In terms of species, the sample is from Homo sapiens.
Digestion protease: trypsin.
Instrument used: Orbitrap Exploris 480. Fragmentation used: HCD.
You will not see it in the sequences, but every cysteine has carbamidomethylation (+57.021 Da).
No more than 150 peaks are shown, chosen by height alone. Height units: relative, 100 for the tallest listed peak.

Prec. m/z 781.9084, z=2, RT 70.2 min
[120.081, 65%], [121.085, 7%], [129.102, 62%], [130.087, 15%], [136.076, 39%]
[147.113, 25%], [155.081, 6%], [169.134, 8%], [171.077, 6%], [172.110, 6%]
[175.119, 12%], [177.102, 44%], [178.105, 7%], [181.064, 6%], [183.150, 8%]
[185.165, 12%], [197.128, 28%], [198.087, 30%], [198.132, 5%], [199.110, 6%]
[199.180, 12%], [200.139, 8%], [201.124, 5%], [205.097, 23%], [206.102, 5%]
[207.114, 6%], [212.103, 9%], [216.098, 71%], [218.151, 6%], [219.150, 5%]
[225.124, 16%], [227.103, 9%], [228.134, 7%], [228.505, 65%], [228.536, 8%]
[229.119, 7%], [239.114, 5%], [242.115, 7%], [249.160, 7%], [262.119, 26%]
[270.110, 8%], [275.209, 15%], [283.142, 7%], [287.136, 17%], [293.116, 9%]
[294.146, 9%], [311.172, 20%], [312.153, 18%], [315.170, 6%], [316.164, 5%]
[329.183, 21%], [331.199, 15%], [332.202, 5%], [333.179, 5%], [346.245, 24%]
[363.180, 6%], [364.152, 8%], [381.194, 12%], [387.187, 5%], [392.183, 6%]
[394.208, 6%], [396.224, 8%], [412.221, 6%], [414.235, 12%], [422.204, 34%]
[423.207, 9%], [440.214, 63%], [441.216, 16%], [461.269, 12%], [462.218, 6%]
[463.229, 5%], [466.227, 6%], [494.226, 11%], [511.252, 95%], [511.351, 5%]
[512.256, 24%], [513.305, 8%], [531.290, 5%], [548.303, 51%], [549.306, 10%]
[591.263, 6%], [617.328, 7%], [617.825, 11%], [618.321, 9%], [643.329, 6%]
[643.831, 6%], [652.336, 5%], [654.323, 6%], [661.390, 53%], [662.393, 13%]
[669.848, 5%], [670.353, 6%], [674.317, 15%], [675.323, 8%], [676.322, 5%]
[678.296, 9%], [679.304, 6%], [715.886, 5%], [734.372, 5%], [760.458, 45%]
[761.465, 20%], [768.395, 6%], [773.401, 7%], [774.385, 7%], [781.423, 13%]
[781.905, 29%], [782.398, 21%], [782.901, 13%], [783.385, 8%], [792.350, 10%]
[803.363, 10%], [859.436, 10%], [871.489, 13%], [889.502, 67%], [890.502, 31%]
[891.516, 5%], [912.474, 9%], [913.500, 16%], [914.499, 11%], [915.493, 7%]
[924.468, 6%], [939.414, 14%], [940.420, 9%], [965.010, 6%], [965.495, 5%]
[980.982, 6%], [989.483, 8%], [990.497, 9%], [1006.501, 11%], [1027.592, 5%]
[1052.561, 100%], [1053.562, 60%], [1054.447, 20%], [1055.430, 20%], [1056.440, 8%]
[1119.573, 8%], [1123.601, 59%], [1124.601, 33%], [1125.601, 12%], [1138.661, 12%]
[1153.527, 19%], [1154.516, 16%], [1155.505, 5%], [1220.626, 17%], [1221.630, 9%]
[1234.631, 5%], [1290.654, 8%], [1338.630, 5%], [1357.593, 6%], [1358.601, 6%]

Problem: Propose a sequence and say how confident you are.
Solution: [-17.0265]-QISQAYEVLSDAKK (prob. 99%)

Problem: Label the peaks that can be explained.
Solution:
1052.561  y(9)
511.252  b(5)
216.098  internal SQ
889.502  y(8)
440.214  b(4)
129.102  y(1)-H2O
1053.562  y(9) iso1
1123.601  y(10)
661.390  y(6)
548.303  y(5)
760.458  y(7)
136.076  immonium Y
422.204  b(4)-H2O
1124.601  y(10) iso1
890.502  y(8) iso1
198.087  internal SQ-H2O
781.905  prec 2+
197.128  a(2)
147.113  y(1)
512.256  b(5) iso1
346.245  y(3)
329.183  internal ISQ
311.172  internal ISQ-H2O
761.465  y(7) iso1
312.153  b(3)
287.136  internal SQA
441.216  b(4) iso1
225.124  b(2)
130.087  y(1)-NH3
674.317  b(6)
275.209  y(2)
871.489  y(8)-H2O
662.393  y(6) iso1
1125.601  y(10) iso2
461.269  y(4)
494.226  b(5)-NH3
617.825  y(11)-NH3 2+
549.306  y(5) iso1
803.363  b(7)
423.207  b(4)-H2O iso1
618.321  y(11)-NH3 2+ iso1
294.146  b(3)-H2O
293.116  internal YE
675.323  b(6) iso1
364.152  internal AYE
200.139  internal AK
229.119  internal EV
773.401  prec-NH3 2+
617.328  y(11)-H2O 2+
392.183  internal YEV
412.221  a(4)
207.114  b(2)-H2O
670.353  y(12) 2+ iso1
201.124  internal IS
676.322  b(6) iso2
1234.631  y(11)-NH3
198.132  a(2) iso1
387.187  internal LSDA
669.848  y(12) 2+
Looks chimeric with: GFGFVDFNSEEDAK, 2+, precursor 781.34. Ions: b(2) 205.097, y(2) 218.151, b(3) 262.119, y(3) 333.179, y(4) 462.218, y(5) 591.263, y(6) 678.296, y(8) 939.414, y(12) 1357.593